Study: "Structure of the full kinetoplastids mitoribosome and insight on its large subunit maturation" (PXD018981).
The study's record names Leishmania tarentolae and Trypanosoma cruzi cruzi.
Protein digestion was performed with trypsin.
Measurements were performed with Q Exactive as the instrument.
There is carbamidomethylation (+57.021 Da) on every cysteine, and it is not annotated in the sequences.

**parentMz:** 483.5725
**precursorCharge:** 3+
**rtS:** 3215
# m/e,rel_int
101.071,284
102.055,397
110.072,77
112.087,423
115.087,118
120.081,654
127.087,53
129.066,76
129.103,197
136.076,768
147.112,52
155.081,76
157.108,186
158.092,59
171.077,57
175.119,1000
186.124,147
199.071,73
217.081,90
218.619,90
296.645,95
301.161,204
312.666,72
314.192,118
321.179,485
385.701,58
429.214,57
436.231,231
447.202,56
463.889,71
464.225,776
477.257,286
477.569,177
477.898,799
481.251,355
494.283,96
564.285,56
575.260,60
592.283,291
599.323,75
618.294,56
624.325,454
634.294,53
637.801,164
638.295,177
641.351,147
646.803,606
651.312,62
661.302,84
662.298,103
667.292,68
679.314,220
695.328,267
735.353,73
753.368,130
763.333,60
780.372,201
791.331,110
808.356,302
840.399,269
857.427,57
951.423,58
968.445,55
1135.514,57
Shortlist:
1. RGSYQSEFYRR, probability 99%
Theoretical neutral mass: 1447.6957 Da
Mass error: +0.0 ppm
Bonds covered: 9 of 10
Species: Leishmania tarentolae
Ion assignments:
Imm-Q	101.071
Imm-E	102.055
Imm-R-NH3	112.087
Imm-F	120.081
Imm-Y	136.076
y1-H2O	157.108
y1-NH3	158.092
y1	175.119
internal-SE-H2O	199.071
internal-SE	217.081
b5++	296.645
b3	301.161
y4-NH3++	312.666
y2-NH3	314.192
y4++	321.179
y5++	385.701
y6++	429.214
a4	436.231
b4-NH3	447.202
b4	464.225
y3-NH3	477.257
p-H2O+++	477.569
p-NH3+++	477.898
y3	494.283
a5	564.285
b5-NH3	575.260
b5	592.283
y9++	618.294
y4-NH3	624.325
b10++	637.801
y10-NH3++	638.295
y4	641.351
y10++	646.803
b6-H2O	661.302
b6	679.314
y5-NH3	753.368
b7-NH3	791.331
b7	808.356
y6-NH3	840.399
y6	857.427